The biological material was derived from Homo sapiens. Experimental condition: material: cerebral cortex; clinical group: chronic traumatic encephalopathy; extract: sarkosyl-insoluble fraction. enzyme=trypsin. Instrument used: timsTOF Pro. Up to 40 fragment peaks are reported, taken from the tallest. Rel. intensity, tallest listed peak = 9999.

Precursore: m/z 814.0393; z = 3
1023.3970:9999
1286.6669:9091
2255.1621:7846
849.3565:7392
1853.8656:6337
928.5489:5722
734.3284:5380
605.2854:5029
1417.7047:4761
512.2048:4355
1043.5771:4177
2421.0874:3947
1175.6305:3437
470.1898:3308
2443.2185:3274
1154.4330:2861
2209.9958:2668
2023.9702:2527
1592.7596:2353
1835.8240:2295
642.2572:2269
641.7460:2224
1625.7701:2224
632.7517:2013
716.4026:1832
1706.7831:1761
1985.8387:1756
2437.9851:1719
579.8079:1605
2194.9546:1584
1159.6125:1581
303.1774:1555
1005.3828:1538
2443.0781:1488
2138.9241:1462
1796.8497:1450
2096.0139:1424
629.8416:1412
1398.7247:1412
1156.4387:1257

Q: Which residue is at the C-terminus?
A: R, arginine.

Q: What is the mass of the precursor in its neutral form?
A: Neutral mass: 2439.096 Da; formula: (m/z − 1.00728) × 3.

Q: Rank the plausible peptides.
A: VEVKPYVLDDQMC(+71.04)DEC(+71.04)QGAR
Posterior probability: 0.99

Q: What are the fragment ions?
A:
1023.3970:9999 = y8
1286.6669:9091 = b11
2255.1621:7846 = unknown
849.3565:7392 = y7
1853.8656:6337 = unknown
928.5489:5722 = b8
734.3284:5380 = y6
605.2854:5029 = y5
1417.7047:4761 = b12
512.2048:4355 = y8(2+)
1043.5771:4177 = b9
2421.0874:3947 = unknown
1175.6305:3437 = unknown
470.1898:3308 = unknown
2443.2185:3274 = unknown
1154.4330:2861 = y9
2209.9958:2668 = unknown
2023.9702:2527 = unknown
1592.7596:2353 = unknown
1835.8240:2295 = b15
642.2572:2269 = unknown
641.7460:2224 = y10(2+)
1625.7701:2224 = unknown
632.7517:2013 = y10-18(2+)
716.4026:1832 = b6
1706.7831:1761 = b14
1985.8387:1756 = unknown
2437.9851:1719 = unknown
579.8079:1605 = b10(2+)
2194.9546:1584 = b18
1159.6125:1581 = unknown
303.1774:1555 = y3
1005.3828:1538 = y8-18
2443.0781:1488 = unknown
2138.9241:1462 = unknown
1796.8497:1450 = unknown
2096.0139:1424 = unknown
629.8416:1412 = unknown
1398.7247:1412 = unknown
1156.4387:1257 = unknown

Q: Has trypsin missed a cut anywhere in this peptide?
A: Missed cleavages: none.